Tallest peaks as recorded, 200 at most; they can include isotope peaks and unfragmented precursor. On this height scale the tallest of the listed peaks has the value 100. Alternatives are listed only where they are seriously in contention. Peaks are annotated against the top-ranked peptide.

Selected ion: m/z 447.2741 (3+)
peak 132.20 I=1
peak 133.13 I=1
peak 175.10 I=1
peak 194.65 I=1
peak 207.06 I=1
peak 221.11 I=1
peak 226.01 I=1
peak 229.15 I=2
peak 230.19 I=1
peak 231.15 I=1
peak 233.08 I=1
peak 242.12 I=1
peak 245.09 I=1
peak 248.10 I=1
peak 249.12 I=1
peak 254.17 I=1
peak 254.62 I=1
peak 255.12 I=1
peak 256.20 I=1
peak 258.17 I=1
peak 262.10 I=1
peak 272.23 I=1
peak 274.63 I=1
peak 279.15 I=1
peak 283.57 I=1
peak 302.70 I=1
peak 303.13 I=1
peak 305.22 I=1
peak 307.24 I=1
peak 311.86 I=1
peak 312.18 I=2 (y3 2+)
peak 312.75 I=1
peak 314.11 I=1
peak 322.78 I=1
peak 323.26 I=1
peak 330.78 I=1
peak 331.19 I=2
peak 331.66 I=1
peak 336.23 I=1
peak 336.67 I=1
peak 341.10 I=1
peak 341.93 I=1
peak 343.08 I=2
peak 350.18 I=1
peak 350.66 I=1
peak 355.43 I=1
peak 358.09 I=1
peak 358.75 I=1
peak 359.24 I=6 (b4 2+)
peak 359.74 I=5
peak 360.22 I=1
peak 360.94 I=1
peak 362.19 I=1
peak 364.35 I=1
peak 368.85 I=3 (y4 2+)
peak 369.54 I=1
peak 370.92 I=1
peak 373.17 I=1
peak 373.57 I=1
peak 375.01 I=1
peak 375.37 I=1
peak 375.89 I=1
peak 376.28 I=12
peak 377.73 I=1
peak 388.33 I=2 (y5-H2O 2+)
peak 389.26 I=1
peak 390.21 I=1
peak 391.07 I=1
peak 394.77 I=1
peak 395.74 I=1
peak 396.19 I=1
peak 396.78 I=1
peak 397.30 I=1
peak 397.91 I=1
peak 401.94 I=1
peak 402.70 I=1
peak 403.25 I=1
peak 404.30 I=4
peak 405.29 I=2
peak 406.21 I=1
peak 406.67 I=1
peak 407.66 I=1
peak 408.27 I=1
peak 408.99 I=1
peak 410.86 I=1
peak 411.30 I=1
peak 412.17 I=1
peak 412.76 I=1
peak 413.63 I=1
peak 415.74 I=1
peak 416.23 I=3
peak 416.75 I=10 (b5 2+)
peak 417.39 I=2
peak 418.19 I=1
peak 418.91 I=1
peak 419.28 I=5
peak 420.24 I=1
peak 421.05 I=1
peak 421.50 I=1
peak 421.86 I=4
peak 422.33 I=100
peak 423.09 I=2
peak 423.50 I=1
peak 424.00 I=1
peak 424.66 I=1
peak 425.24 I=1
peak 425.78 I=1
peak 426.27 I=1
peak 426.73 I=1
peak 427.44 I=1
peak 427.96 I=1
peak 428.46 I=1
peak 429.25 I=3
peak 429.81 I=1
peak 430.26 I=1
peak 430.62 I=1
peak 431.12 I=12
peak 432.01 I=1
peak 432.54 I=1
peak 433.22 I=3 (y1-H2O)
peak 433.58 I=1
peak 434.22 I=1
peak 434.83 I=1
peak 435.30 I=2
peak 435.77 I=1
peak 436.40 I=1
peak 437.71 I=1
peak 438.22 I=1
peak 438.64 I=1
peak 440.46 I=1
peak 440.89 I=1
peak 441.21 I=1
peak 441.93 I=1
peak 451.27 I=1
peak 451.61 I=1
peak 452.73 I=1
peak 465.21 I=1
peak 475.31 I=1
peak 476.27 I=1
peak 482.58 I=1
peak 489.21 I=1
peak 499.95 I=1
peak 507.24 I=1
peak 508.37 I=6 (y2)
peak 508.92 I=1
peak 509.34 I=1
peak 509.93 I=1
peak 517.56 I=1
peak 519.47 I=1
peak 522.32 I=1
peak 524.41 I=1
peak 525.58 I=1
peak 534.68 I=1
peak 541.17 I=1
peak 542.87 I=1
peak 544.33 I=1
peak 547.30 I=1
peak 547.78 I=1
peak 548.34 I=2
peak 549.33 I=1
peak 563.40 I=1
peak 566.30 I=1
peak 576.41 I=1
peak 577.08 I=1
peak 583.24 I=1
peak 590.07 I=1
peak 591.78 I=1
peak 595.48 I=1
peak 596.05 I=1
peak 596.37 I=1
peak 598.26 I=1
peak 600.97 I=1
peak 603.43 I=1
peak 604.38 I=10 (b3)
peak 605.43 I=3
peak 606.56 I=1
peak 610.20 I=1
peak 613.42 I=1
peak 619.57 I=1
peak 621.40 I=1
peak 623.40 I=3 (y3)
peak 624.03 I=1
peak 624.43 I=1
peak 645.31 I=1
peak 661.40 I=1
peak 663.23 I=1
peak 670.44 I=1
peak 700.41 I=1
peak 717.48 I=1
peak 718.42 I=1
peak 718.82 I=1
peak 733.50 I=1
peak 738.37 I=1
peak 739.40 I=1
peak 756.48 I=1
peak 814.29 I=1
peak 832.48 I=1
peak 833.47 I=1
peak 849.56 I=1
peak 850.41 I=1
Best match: [TMTpro]-ELGLDGK[TMTpro], 0.90
Mods: a TMTpro tag on the N-terminus and a TMTpro tag on K7
Molecular formula: C47[13C]14H104N10[15N]4O18
Monoisotopic mass: 1338.8004 Da
Precursor mass error: +0.0 ppm
Backbone bonds with an ion: 3 of 6
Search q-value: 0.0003
Protein's organism: Streptomyces formicae

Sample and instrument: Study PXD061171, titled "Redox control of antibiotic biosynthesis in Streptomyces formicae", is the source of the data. The sample comes from Streptomyces formicae. The protein sample was treated with trypsin for digestion. Instrument and fragmentation method: Orbitrap Eclipse, CID. Fragments were measured at unit resolution, so match them within 0.5 m/z.